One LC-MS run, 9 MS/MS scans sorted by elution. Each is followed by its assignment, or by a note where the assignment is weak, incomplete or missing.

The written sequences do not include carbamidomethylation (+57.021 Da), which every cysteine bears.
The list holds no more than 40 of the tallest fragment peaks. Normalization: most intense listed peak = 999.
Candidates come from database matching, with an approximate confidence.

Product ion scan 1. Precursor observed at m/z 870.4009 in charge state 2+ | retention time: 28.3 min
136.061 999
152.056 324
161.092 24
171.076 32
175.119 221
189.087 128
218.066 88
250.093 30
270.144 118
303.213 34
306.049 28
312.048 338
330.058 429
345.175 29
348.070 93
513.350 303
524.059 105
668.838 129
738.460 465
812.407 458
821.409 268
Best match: STVGSSDNSS(+79.97)PQPLKR (confidence 75%) or STVGSS(+79.97)DNSSPQPLKR (confidence 10%) or something else (confidence 15%)
Peak annotations for the first candidate:
a2+: 161.09
b2-H2O+: 171.08
y1+: 175.12
b2+: 189.09
b3-H2O+: 270.14
y2+: 303.21
b4+: 345.18
y4+: 513.35
y6+: 738.46
parent-H3PO4++: 821.41

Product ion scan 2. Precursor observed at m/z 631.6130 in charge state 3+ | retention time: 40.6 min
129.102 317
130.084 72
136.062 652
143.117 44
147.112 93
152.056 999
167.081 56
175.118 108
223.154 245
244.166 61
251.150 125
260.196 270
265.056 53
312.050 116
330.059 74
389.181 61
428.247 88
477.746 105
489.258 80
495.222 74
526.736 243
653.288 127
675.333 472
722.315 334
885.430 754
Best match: HIEDTGSTPS(+79.97)IGENDLK (confidence 85%) or HIEDTGST(+79.97)PSIGENDLK (confidence 10%)
Backbone bonds with an ion: 8 of 16
Peak annotations for the first candidate:
y1-H2O+: 129.10
y1-NH3+: 130.08
y1+: 147.11
a2+: 223.15
b2+: 251.15
y2+: 260.20
y9-H3PO4++: 477.75
y4+: 489.26
b4+: 495.22
y9++: 526.74
b6+: 653.29
y6+: 675.33
b7-H2O+: 722.32

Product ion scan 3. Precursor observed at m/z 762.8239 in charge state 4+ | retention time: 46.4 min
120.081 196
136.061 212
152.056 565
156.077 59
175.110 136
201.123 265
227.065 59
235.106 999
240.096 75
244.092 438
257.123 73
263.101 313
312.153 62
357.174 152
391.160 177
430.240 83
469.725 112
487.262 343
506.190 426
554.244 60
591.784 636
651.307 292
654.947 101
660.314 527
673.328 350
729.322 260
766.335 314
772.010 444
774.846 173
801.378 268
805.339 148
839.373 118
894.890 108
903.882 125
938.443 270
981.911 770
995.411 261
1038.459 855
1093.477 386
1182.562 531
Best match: DFQDIQQLSS(+79.97)EENDHPFHQGEGPGTR (confidence 50%) or DFQDIQQLS(+79.97)SEENDHPFHQGEGPGTR (confidence 50%)
Peak annotations for the first candidate:
immonium F: 120.08
internal-LS: 201.12
a2+: 235.11
internal-QD: 244.09
internal-QQ: 257.12
b2+: 263.10
internal-QDI: 357.17
b3+: 391.16
y4+: 430.24
y9++: 469.73
y5+: 487.26
b4+: 506.19
y11++: 591.78
y12-H2O++: 651.31
y12++: 660.31
y7+: 673.33
b6-H2O+: 729.32
y14-NH3++: 766.34
y14++: 774.85
y8+: 801.38
y15++: 839.37
y16-H2O++: 894.89
y16++: 903.88
y9+: 938.44
y18-H3PO4++: 981.91
y19-H3PO4++: 1038.46
y11+: 1182.56

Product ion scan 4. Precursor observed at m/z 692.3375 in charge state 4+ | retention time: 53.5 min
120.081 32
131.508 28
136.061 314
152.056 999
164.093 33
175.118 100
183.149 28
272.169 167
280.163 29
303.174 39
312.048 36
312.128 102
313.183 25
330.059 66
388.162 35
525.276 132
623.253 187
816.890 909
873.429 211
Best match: LGTLAQLHASHCLDDLPLSTPSS(+79.97)PR (confidence 50%) or LGTLAQLHASHCLDDLPLSTPS(+79.97)SPR (confidence 5%) or something else (confidence 45%)
Peak annotations for the first candidate:
y1+: 175.12
y2+: 272.17
y5++: 312.13
internal-LAQ: 313.18
y5-H3PO4+: 525.28
y5+: 623.25
b15++: 816.89
b16++: 873.43

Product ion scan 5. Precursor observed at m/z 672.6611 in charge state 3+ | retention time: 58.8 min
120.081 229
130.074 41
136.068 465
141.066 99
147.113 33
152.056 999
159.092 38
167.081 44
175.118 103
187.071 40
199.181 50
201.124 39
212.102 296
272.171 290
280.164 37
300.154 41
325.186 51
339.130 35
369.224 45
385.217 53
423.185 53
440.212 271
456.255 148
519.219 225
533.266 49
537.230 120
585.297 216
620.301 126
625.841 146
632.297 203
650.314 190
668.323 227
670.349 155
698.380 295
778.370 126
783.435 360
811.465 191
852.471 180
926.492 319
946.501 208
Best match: ESAS(+79.97)PTIPNLDLLEAHTK (confidence 75%) or ES(+79.97)ASPTIPNLDLLEAHTK (confidence 10%) or ESASPT(+79.97)IPNLDLLEAHTK (confidence 10%)
Peak annotations for the first candidate:
y1+: 147.11
internal-IPN: 325.19
y3+: 385.22
internal-PNLD: 440.21
y4+: 456.26
y5+: 585.30
y11++: 625.84
b7-H3PO4+: 668.32
y6+: 698.38
y7+: 811.47
y8+: 926.49

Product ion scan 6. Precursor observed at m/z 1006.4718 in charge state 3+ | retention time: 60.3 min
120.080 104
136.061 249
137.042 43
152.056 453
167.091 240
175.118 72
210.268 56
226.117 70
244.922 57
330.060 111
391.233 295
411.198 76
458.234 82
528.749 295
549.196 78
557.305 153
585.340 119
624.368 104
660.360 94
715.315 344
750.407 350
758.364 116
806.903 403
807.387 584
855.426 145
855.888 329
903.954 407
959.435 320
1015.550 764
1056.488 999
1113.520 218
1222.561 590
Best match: KLDPAVGS(+79.97)PPAPPPPPVPS(+79.97)PPFPCPADR (confidence 90%)
Backbone bonds with an ion: 8 of 27
Peak annotations:
immonium F: 120.08
y1+: 175.12
internal-PPPV: 391.23
y4+: 458.23
y9++: 528.75
internal-PPAPPP: 557.31
internal-PPPPPV: 585.34
b6+: 624.37
y6+: 715.32
b8-H3PO4+: 750.41
y14-H3PO4++: 758.36
y15-H3PO4++: 806.90
y16-H3PO4++: 855.43
y15++: 855.89
y17-H3PO4++: 903.95
y8+: 959.44
b11-H3PO4+: 1015.55
y9+: 1056.49
b11+: 1113.52
y11-H3PO4+: 1222.56

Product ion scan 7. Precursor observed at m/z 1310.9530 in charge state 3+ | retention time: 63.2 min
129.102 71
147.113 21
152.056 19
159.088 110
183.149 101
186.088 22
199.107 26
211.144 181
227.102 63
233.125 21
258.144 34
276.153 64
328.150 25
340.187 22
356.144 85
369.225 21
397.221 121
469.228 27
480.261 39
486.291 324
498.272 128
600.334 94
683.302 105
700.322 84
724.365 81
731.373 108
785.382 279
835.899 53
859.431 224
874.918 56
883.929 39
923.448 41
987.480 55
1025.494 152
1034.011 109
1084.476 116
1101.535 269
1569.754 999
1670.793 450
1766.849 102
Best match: SAGQENLETLKS(+79.97)PETQAPLWTPEEINQGAMNPLEK (confidence 65%) or SAGQENLET(+79.97)LKSPETQAPLWTPEEINQGAMNPLEK (confidence 15%) or SAGQENLETLKSPET(+79.97)QAPLWTPEEINQGAMNPLEK (confidence 10%)
Peak annotations for the first candidate:
y1-H2O+: 129.10
y1+: 147.11
internal-PL-CO: 183.15
internal-GQ: 186.09
internal-TP: 199.11
internal-PL: 211.14
internal-PE: 227.10
y2-H2O+: 258.14
y2+: 276.15
internal-PET: 328.15
internal-PLE: 340.19
internal-PEE: 356.14
internal-PLW: 397.22
internal-PEEI: 469.23
y4+: 486.29
internal-PLWT: 498.27
y5+: 600.33
b7-NH3+: 683.30
b7+: 700.32
internal-PLWTPE: 724.37
y6+: 731.37
y14++: 785.38
y15++: 835.90
y8+: 859.43
b17-H3PO4++: 883.93
y9+: 987.48
b10-H2O+: 1025.49
y18++: 1034.01
y10+: 1101.54
y14+: 1569.75
y15+: 1670.79
b17-H3PO4+: 1766.85

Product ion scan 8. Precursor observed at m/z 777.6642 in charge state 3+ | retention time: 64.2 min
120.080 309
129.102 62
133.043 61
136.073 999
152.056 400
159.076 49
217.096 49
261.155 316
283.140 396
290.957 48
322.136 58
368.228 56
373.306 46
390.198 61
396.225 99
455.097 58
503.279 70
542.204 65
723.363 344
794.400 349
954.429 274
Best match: SAYPGQITS(+79.97)NMFCAGYLEGGK (confidence 50%) or SAYPGQIT(+79.97)SNMFCAGYLEGGK (confidence 30%) or SAY(+79.97)PGQITSNMFCAGYLEGGK (confidence 5%) or something else (confidence 15%)
Peak annotations for the first candidate:
immonium F: 120.08
y1-H2O+: 129.10
immonium C(cam): 133.04
immonium Y: 136.07
b2+: 159.08
y3+: 261.16
internal-PGQ: 283.14
b3+: 322.14
y4+: 390.20
internal-PGQI: 396.23
y5+: 503.28
y7+: 723.36
y8+: 794.40
y9+: 954.43

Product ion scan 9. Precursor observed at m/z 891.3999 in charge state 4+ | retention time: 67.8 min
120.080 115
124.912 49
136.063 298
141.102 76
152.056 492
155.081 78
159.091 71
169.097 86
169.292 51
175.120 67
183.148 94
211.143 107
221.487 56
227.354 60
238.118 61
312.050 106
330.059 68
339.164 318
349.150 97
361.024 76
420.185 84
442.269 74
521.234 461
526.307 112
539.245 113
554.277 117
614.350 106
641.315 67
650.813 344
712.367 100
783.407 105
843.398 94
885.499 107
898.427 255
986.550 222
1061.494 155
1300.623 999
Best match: (+42.01)-SAPSAT(+79.97)PIFAPGENCSPAWGAAPAAYDAADTHLR (confidence 35%) or (+42.01)-SAPSATPIFAPGENCS(+79.97)PAWGAAPAAYDAADTHLR (confidence 25%) or (+42.01)-SAPS(+79.97)ATPIFAPGENCSPAWGAAPAAYDAADTHLR (confidence 15%) or (+42.01)-S(+79.97)APSATPIFAPGENCSPAWGAAPAAYDAADTHLR (confidence 10%)
Peak annotations for the first candidate:
immonium F: 120.08
internal-AP-CO: 141.10
internal-PG: 155.08
immonium W: 159.09
internal-AP: 169.10
y1+: 175.12
internal-PI-CO: 183.15
internal-PI: 211.14
y4+: 526.31
b6-H3PO4+: 539.25
y12++: 650.81
y6+: 712.37
y7+: 783.41
y16++: 843.40
y8+: 898.43
y9+: 1061.49
y12+: 1300.62

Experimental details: Organism: Homo sapiens. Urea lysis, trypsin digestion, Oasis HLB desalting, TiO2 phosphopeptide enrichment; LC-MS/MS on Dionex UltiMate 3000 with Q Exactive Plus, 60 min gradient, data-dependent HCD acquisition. The sample: material: cancer cell line. For digestion, trypsin was used. Mass spectrometer: Q Exactive Plus.